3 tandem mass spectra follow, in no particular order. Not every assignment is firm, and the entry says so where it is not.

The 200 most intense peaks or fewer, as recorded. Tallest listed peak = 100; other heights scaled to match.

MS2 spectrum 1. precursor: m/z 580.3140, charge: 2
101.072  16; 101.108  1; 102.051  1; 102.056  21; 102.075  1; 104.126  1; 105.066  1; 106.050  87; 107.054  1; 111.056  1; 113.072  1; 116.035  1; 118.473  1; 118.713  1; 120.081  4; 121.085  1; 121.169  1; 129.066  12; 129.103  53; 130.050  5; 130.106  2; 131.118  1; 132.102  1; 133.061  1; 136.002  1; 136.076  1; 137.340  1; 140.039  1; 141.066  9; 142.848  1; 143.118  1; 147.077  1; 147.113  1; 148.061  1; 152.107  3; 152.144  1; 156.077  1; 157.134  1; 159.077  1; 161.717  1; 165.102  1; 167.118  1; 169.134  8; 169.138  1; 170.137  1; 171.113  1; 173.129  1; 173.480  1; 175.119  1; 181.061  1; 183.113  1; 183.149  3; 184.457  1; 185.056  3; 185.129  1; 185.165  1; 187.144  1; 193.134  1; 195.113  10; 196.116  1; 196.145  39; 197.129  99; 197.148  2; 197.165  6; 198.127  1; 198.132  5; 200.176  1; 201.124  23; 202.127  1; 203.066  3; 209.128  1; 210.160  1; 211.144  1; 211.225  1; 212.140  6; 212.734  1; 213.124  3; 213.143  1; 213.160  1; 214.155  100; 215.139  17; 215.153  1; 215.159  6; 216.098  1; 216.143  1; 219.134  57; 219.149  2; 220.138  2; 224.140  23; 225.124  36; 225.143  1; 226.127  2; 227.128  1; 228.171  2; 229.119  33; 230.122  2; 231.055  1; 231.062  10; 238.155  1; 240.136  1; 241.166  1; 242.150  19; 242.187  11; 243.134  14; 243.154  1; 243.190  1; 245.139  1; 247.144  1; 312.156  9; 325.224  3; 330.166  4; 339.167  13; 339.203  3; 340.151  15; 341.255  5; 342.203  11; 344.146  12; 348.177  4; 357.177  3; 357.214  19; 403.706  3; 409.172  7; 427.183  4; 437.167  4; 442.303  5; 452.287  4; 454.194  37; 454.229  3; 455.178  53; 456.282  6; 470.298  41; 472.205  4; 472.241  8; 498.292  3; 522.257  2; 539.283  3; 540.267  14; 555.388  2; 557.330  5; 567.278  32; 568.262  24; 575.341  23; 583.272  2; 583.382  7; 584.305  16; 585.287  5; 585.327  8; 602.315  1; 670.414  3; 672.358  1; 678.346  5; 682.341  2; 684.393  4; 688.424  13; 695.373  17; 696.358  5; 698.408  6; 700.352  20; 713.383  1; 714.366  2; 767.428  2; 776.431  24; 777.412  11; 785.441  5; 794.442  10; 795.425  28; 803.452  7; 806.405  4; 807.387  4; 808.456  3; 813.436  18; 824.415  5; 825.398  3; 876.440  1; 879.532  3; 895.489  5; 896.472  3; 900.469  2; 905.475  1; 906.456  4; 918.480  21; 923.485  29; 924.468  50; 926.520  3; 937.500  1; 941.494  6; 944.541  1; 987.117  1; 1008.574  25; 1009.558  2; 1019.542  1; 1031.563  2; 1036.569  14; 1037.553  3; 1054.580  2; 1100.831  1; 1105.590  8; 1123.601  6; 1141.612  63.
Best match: QLDDLKVELS [99%]
Calculated mass: 1158.6132 Da
Bond coverage: 9 of 9
Order not shown by the fragments: none
Fragment matches:
mz,ion
101.072,a1
101.108,immonium K
102.056,immonium E
106.050,y1
107.054,y1+i
200.176,int KV-CO
201.124,y2-H2O
202.127,y2-H2O+i
203.066,int DD-CO
214.155,a2
215.139,int EL-CO
215.159,a2+i
219.134,y2
220.138,y2+i
224.140,b2-H2O
225.124,b2-NH3
225.143,b2-H2O+i
226.127,b2-NH3+i
227.128,b2-NH3+2i
228.171,int KV
229.119,int LD
230.122,int LD+i
231.062,int DD
242.150,b2
242.187,int LK
243.134,int EL
243.154,b2+i
243.190,int LK+i
330.166,y3-H2O
339.167,b3-H2O
340.151,b3-NH3
341.255,int LKV
342.203,int VEL
344.146,int LDD
348.177,y3
357.177,b3
357.214,int DLK
454.194,b4-H2O
455.178,b4-NH3
456.282,int DLKV
470.298,int LKVE
472.205,b4
472.241,int DDLK
557.330,y5-H2O
567.278,b5-H2O
568.262,b5-NH3
575.341,y5
585.287,b5
670.414,y6-H2O
688.424,y6
695.373,b6-H2O
696.358,b6-NH3
713.383,b6
785.441,y7-H2O
794.442,b7-H2O
795.425,b7-NH3
803.452,y7
900.469,y8-H2O
918.480,y8
923.485,b8-H2O
924.468,b8-NH3
941.494,b8
1031.563,y9
1036.569,b9-H2O
1037.553,b9-NH3
1054.580,b9

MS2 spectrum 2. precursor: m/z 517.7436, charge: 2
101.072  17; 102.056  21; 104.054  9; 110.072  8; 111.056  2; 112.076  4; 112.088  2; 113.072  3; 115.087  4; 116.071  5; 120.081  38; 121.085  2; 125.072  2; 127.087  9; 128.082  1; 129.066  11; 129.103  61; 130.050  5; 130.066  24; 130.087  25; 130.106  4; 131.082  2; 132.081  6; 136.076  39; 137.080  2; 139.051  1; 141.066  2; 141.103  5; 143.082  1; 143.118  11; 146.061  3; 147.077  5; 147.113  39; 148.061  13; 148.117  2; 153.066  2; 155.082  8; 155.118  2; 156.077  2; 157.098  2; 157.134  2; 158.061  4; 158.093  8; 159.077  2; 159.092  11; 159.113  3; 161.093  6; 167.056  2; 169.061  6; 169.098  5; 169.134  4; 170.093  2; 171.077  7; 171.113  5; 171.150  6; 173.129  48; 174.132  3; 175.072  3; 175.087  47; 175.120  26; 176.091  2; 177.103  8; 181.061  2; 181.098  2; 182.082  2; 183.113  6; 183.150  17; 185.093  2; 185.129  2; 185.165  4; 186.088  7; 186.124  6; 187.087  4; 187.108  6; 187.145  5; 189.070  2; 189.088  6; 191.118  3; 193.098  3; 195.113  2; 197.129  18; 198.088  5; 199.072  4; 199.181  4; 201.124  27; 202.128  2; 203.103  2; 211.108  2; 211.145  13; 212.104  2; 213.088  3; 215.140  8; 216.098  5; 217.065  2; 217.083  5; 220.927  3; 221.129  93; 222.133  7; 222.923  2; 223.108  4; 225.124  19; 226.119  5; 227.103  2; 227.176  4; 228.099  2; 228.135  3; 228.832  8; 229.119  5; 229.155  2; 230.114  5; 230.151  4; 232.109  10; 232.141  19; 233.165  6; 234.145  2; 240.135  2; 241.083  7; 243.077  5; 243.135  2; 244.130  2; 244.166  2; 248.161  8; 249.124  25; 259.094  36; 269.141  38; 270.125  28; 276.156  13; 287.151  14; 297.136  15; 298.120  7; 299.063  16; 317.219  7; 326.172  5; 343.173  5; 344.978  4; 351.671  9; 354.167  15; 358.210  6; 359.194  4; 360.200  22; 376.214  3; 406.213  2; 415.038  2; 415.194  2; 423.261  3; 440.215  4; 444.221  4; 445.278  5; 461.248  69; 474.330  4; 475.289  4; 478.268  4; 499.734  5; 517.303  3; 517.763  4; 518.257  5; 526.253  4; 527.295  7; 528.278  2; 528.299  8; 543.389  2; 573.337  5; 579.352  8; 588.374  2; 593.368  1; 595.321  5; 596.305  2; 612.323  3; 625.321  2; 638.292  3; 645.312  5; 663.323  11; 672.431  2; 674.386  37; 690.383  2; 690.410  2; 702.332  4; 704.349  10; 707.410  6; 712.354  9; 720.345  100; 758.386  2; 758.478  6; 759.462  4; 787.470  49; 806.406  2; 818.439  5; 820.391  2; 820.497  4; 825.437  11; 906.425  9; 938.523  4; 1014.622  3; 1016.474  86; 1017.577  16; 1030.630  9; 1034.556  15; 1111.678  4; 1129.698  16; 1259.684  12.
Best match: QWGW[Oxidation]TQGR [75%]
Fragment matches:
mz,ion
101.072,a1
112.088,immonium R-NH3
158.093,y1-NH3
159.092,immonium W
175.120,y1
232.141,y2
287.151,a2
297.136,b2-H2O
298.120,b2-NH3
343.173,y3-NH3
351.671,y6-H2O(2+)
360.200,y3
444.221,y4-NH3
461.248,y4
645.312,y5-H2O
663.323,y5
702.332,y6-H2O
720.345,y6
906.425,y7

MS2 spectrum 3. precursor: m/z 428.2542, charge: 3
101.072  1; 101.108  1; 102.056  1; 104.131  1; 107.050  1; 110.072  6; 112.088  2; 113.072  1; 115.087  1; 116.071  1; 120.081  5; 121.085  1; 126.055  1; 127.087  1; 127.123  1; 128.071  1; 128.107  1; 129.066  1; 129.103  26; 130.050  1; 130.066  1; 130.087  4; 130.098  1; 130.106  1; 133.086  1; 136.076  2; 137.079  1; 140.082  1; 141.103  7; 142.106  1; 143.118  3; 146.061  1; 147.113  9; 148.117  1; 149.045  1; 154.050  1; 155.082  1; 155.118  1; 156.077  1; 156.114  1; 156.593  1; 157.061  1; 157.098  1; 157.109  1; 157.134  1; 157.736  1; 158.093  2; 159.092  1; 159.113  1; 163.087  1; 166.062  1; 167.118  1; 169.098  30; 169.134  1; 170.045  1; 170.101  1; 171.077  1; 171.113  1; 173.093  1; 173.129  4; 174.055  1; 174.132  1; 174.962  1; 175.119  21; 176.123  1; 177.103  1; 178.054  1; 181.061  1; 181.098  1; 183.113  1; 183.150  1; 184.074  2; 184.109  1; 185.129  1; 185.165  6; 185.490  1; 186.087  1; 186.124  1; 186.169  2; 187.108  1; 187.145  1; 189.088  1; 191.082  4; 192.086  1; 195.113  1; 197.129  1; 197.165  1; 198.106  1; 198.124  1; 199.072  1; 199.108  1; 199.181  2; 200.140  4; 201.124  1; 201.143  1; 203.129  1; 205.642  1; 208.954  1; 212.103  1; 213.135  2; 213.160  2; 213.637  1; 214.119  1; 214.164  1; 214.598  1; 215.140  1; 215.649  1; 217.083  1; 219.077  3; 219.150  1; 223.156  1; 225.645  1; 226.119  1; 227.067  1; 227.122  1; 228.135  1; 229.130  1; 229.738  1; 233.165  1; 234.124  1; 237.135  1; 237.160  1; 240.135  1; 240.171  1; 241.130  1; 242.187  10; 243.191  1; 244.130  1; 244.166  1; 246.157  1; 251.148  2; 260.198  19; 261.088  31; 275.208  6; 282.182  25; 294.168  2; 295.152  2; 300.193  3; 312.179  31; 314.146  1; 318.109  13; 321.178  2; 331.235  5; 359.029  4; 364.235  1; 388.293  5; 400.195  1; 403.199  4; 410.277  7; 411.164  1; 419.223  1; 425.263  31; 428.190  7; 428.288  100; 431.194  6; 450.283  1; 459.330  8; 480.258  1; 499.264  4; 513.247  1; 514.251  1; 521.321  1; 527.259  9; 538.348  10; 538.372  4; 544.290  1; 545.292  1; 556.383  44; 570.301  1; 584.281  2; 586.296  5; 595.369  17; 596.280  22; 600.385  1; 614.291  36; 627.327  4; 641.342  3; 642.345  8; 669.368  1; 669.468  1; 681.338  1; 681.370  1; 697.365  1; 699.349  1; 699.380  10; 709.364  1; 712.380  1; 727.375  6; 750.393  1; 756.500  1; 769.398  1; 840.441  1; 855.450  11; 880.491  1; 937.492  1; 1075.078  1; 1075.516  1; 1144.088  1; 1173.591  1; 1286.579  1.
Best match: unknown

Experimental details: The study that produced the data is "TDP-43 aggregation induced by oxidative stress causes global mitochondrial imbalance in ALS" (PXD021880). The sample is from Mus musculus. Digest: trypsin. Spectra from Q Exactive HF. The peak lists were processed by MaxQuant, which moves fragments of known charge to their 1+ m/z.